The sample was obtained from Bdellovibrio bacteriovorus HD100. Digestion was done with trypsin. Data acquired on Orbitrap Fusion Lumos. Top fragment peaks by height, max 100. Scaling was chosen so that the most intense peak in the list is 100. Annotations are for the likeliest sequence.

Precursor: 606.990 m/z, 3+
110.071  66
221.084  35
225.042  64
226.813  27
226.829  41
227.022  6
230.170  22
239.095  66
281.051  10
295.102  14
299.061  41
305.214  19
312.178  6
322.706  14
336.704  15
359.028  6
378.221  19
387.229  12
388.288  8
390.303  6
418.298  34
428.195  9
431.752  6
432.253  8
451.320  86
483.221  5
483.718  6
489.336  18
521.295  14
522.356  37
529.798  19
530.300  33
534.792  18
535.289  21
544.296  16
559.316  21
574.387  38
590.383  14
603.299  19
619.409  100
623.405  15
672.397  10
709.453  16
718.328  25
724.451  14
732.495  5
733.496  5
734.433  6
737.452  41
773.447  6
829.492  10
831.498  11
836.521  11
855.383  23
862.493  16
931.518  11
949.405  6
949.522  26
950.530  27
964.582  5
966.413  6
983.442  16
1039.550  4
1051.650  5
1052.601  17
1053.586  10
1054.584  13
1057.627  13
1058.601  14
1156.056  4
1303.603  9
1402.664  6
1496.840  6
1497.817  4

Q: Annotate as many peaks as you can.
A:
m/z 110.071: imm. H
m/z 305.214: intact tag
m/z 312.178: y2
m/z 390.303: a1
m/z 418.298: b1
m/z 428.195: y6^2+
m/z 483.221: y7-H2O^2+
m/z 574.387: b3
m/z 603.299: y4
m/z 709.453: a4
m/z 718.328: y5
m/z 737.452: b4
m/z 836.521: b5
m/z 855.383: y6
m/z 964.582: b6
m/z 966.413: y7-NH3
m/z 983.442: y7

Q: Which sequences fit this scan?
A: [TMTpro]-LVGYVQHDQYHR - 99%

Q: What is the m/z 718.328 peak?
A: For m/z 718.328, the assignment is y5: the last 5 residues (DQYHR), charge 1+.

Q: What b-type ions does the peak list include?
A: b1, b3, b4, b5 and b6.